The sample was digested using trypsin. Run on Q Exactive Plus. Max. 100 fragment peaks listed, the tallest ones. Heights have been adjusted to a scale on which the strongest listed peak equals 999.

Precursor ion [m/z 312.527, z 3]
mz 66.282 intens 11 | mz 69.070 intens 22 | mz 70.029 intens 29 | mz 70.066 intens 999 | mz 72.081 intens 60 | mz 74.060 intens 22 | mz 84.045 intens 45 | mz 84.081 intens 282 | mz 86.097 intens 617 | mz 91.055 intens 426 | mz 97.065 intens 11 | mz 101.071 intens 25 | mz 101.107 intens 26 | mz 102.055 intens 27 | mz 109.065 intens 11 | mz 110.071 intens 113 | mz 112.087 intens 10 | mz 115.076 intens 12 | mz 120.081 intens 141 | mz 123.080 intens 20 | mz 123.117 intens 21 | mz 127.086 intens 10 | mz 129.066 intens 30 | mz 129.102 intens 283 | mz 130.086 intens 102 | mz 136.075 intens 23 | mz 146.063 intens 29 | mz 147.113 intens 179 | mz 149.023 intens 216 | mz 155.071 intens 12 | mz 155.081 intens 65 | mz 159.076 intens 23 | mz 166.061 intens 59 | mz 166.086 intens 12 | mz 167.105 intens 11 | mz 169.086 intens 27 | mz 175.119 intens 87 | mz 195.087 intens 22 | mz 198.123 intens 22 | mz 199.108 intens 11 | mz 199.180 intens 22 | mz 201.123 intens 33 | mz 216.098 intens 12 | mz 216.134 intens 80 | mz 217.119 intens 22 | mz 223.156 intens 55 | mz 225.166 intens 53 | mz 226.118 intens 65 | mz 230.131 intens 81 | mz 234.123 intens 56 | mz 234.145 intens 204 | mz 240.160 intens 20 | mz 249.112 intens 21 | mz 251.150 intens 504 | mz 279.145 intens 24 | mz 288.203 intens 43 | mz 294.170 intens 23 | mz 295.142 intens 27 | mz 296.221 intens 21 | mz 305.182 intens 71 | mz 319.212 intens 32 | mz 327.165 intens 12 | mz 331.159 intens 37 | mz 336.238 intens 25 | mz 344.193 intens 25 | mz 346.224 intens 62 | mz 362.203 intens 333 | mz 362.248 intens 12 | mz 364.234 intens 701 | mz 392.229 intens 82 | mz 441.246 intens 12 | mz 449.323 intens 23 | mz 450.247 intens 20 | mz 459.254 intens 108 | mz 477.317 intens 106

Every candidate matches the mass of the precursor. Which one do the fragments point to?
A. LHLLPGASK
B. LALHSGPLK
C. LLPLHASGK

A fits best.

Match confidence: 99%
Interpreted peaks:
147.11: y1
74.06: y1^2
234.15: y2
305.18: y3
362.20: y4
459.25: y5
230.13: y5^2
251.15: b2
364.23: b3
477.32: b4
129.10: y1-H2O
130.09: y1-NH3
216.13: y2-H2O
217.12: y2-NH3
109.07: y2-NH3^2
344.19: y4-H2O
441.25: y5-H2O
346.22: b3-H2O
223.16: a2
336.24: a3
449.32: a4
101.07: internal GA-CO
127.09: internal PG-CO
129.07: internal GA
155.08: internal PG
159.08: internal AS
216.10: internal GAS
226.12: internal PGA
70.07: immonium P
84.08: immonium K-NH3
86.10: immonium L/I
101.11: immonium K
110.07: immonium H